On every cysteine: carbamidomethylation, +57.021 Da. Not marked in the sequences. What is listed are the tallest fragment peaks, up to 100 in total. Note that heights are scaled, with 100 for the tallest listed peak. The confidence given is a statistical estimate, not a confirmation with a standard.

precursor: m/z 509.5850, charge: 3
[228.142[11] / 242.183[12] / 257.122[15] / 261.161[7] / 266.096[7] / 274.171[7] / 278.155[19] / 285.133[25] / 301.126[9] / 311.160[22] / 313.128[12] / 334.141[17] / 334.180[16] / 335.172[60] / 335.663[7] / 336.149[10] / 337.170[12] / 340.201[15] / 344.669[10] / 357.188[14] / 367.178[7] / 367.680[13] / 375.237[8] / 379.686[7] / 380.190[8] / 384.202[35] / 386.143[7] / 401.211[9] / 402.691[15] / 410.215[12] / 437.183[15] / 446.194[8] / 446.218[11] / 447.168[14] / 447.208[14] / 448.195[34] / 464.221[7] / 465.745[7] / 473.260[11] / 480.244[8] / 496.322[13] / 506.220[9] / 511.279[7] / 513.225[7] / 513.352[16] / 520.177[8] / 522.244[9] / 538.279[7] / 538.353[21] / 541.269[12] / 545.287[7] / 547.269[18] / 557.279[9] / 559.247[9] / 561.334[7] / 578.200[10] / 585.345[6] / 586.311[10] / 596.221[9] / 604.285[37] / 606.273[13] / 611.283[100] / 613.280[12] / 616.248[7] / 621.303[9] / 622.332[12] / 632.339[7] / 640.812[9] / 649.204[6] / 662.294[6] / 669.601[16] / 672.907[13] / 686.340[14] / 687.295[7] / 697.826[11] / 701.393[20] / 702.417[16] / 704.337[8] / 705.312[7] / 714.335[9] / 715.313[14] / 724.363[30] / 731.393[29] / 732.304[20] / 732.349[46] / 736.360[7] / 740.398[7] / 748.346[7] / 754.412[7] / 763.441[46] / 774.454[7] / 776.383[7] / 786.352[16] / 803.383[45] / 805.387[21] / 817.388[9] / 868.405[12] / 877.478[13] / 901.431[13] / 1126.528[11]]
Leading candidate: VFHYGQAIFEGMK
Certainty: confident, 99%
Modified residues: none | Formula: C72H103N17O18S | Theoretical neutral mass: 1525.7388 Da | Error: -3.7 ppm | Matched intensity: 36% | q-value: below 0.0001 | Neutral mass: 1525.733 Da
Identified fragments: 278.155 -> y2, 335.172 -> y3, 464.221 -> y4, 611.283 -> y5, 724.363 -> y6, 640.812 -> y11^2, 714.335 -> y12^2, 384.202 -> b3, 547.269 -> b4, 604.285 -> b5, 732.349 -> b6, 803.383 -> b7, 1126.528 -> y10-NH3, 715.313 -> b6-NH3, 786.352 -> b7-NH3, 257.122 -> int GQA, 334.141 -> int FEG, 448.195 -> int FHY

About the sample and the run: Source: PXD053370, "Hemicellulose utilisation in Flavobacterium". Sample organism: Flavobacterium sp. F52. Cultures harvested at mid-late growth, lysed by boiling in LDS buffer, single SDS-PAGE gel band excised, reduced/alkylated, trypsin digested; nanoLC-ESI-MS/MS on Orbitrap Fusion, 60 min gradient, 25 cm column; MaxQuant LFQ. The sample: strain: DSM2064 (UW101); material: whole cells; medium: minimal A medium with xyloglucan. For digestion, trypsin was used. Source instrument: Orbitrap Fusion.